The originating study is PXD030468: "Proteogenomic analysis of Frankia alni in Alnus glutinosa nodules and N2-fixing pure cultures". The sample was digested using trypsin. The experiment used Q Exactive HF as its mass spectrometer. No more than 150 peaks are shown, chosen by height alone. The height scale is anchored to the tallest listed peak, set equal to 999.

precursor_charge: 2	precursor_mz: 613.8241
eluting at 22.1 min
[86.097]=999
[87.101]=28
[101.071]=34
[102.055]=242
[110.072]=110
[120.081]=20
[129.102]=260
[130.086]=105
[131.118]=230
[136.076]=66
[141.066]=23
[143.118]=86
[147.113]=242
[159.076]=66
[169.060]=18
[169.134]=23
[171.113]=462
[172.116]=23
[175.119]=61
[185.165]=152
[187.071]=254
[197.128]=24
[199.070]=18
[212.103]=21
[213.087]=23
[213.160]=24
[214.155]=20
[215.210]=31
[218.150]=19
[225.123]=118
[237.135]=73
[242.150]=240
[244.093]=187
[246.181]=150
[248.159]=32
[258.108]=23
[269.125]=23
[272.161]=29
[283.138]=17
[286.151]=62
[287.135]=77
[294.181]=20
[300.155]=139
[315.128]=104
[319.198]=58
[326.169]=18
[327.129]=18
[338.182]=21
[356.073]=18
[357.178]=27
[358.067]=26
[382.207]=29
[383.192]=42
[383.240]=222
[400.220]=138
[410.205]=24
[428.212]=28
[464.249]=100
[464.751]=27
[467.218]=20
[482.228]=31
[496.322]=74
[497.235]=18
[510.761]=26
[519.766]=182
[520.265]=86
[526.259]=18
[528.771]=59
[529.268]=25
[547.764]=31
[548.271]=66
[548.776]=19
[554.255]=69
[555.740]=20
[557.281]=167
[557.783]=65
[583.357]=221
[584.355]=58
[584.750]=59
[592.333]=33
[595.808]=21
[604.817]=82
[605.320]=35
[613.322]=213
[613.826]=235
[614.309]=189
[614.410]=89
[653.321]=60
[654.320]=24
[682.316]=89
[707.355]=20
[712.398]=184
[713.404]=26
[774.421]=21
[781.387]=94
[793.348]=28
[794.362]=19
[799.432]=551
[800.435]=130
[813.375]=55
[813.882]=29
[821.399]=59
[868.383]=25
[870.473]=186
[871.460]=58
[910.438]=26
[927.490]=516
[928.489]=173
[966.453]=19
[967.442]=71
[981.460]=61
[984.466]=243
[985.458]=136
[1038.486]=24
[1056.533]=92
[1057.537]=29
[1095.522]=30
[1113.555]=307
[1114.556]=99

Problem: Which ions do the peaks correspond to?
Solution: 86.10 [imm(L/I)], 87.10 [imm(L/I) 13C], 102.06 [imm(E)], 110.07 [imm(H)], 129.10 [y1-H2O+], 130.09 [y1-NH3+], 141.07 [internal-AS-H2O], 143.12 [a2+], 147.11 [y1+], 159.08 [internal-AS], 169.06 [internal-GE-H2O], 171.11 [b2+], 172.12 [b2+ 13C], 187.07 [internal-GE], 237.14 [internal-HV], 244.09 [internal-GEG], 246.18 [y2+], 258.11 [internal-EGA], 272.16 [a3+], 300.16 [b3+], 315.13 [internal-GEGA], 338.18 [internal-SLH], 357.18 [b4+], 383.24 [y3+], 400.22 [y7++], 410.21 [b5-H2O+], 428.21 [b5+], 464.25 [y9++], 464.75 [y9++ 13C], 482.23 [b10-H2O++], 496.32 [y4+], 497.24 [b6-H2O+], 519.77 [y10-H2O++], 520.27 [y10-H2O++ 13C], 528.77 [y10++], 529.27 [y10++ 13C], 548.27 [y11-H2O++], 548.78 [y11-H2O++ 13C], 557.28 [y11++], 557.78 [y11++ 13C], 583.36 [y5+], 584.36 [y5+ 13C], 604.82 [parent-H2O++], 605.32 [parent-H2O++ 13C], 613.83 [parent++], 712.40 [y6+], 713.40 [y6+ 13C], 799.43 [y7+], 800.44 [y7+ 13C], 870.47 [y8+], 927.49 [y9+], 928.49 [y9+ 13C], 981.46 [b10+], 1056.53 [y10+], 1057.54 [y10+ 13C], 1113.56 [y11+], 1114.56 [y11+ 13C]

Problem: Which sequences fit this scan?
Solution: LGEGASESLHVK (confidence 0.99)

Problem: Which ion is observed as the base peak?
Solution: m/z 86.097 is identified as imm(L/I), representing the immonium ion of leucine or isoleucine.